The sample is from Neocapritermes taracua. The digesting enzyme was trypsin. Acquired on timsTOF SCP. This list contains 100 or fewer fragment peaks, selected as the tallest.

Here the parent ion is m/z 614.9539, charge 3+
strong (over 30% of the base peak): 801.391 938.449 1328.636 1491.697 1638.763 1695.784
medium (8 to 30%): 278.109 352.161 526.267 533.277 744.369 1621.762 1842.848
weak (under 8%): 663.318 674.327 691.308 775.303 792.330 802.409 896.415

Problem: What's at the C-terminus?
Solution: Arginine, written R.

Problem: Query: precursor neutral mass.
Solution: It comes to 1841.840 Da, via (m/z − 1.00728) × 3.

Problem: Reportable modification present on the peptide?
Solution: No, none to report.

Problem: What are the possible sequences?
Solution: FGFYNYLHGPNPFNR
ID confidence: 99%

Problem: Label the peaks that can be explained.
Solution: 278.109 YN internal, 352.161 b3, 526.267 y9++, 533.277 y4, 744.369 y6, 775.303 b6-NH3, 792.330 b6, 801.391 y7, 938.449 y8, 1328.636 y11, 1491.697 y12, 1638.763 y13, 1695.784 y14, 1842.848 p

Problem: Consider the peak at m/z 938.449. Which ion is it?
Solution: The peak at m/z 938.449 belongs to y8, i.e. the last 8 residues (HGPNPFNR), charge 1+.